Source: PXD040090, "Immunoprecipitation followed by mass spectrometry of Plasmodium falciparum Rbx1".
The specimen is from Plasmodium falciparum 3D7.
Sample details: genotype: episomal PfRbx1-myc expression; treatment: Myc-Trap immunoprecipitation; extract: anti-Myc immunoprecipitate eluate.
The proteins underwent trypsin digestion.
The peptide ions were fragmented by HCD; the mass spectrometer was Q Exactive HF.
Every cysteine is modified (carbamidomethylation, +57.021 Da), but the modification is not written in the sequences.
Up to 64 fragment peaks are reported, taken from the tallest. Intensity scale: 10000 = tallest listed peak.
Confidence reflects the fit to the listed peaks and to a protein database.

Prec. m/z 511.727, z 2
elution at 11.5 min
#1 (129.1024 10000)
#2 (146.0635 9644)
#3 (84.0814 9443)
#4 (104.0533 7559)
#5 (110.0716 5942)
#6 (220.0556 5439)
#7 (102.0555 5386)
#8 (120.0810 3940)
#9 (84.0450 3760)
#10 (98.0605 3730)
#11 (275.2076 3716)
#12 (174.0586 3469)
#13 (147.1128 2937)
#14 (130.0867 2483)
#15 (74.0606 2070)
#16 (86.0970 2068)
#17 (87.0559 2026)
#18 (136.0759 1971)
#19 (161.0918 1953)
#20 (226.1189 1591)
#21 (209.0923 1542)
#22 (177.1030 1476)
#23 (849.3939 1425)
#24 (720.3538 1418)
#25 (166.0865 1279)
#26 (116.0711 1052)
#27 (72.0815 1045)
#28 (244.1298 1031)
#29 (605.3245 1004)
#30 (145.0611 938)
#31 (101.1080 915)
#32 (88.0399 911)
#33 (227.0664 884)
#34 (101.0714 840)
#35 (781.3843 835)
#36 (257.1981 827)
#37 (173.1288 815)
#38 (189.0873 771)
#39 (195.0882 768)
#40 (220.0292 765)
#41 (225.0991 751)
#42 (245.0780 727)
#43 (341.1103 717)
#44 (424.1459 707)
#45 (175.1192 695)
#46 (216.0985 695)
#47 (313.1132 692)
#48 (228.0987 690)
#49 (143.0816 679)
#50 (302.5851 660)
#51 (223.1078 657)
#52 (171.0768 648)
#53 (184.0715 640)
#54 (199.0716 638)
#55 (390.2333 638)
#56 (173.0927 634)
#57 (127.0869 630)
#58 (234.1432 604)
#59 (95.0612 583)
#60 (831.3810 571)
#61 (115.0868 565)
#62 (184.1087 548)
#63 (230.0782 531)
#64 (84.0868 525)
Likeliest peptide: [+42.0106]-MEDNTDKK
Estimated confidence: very strong
Mods: acetylation on the N-terminus
Matched intensity: 56%
Backbone bonds with an ion: 6 of 7
Protein match: Cell division cycle protein 48 homologue, putative (PF3D7_0619400, C6KT34)
Protein positions: 1-8
Protein's organism: Plasmodium falciparum
Residues the ladder does not order: N4-T5
Annotation: [(74.0606, "Imm-T"), (84.0450, "Imm-E-H2O"), (84.0814, "Imm-K-NH3"), (87.0559, "Imm-N"), (88.0399, "Imm-D"), (101.1080, "Imm-K"), (102.0555, "Imm-E"), (104.0533, "Imm-M"), (129.1024, "y1-H2O"), (130.0867, "y1-NH3"), (146.0635, "a1"), (147.1128, "y1"), (174.0586, "b1"), (257.1981, "y2-H2O"), (275.2076, "y2"), (390.2333, "y3"), (605.3245, "y5"), (720.3538, "y6"), (831.3810, "y7-H2O"), (849.3939, "y7")]